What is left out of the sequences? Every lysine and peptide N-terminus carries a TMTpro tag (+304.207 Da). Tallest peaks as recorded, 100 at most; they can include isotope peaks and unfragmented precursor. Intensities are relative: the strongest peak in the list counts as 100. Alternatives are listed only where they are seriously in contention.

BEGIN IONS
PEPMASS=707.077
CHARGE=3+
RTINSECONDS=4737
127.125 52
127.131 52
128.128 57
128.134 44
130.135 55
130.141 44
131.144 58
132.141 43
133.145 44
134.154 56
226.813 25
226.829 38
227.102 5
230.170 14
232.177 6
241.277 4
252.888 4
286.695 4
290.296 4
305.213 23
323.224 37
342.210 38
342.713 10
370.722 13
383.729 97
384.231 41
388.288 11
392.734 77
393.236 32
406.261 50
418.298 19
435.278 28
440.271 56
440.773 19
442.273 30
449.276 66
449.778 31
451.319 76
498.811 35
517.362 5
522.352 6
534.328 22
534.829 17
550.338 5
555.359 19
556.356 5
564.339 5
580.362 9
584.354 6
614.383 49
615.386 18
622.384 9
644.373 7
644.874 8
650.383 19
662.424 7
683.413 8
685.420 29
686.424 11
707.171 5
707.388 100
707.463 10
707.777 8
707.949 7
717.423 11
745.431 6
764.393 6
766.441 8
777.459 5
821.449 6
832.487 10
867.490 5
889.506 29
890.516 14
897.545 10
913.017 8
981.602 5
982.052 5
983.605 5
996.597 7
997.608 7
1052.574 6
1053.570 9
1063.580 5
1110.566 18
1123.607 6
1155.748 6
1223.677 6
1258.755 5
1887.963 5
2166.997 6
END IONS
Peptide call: HLQTLVAYGFAYK
Certainty: 0.99
Not ruled out: n/a
Modifications: only the fixed ones
Elemental formula: C89[13C]14H157N19[15N]4O24
Intensity explained: 70%
Species: Bdellovibrio bacteriovorus
Annotation: reporter ion = 127.125; reporter ion = 127.131; reporter ion = 128.128; reporter ion = 128.134; reporter ion = 130.135; reporter ion = 130.141; reporter ion = 131.144; reporter ion = 132.141; reporter ion = 133.145; reporter ion = 134.154; cleaved tag = 305.213; b3^2+ = 342.210; b3^2+ 13C = 342.713; b4-18^2+ = 383.729; b4-18^2+ 13C = 384.231; b4^2+ = 392.734; b4^2+ 13C = 393.236; b5-18^2+ = 440.271; b5-18^2+ 13C = 440.773; b1 = 442.273; b5^2+ = 449.276; b5^2+ 13C = 449.778; y1 = 451.319; b6^2+ = 498.811; b7^2+ = 534.328; b7^2+ 13C = 534.829; b2 = 555.359; y2 = 614.383; y2 13C = 615.386; b9^2+ = 644.373; b9^2+ 13C = 644.874; b3 = 683.413; y3 = 685.420; y3 13C = 686.424; b4-18 = 766.441; y4 = 832.487; y5 = 889.506; y5 13C = 890.516; b5 = 897.545; y6 = 1052.574; y7 = 1123.607

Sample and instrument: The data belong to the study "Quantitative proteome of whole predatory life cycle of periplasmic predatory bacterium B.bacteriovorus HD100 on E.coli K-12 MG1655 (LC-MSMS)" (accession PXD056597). Sample from Bdellovibrio bacteriovorus HD100. Sample details: strain: HD100 and K-12 MG1655; material: cell pellet; genotype: wild type; medium: Ca/HEPES buffer. Digestion was done with trypsin. The spectra were recorded on Orbitrap Fusion Lumos.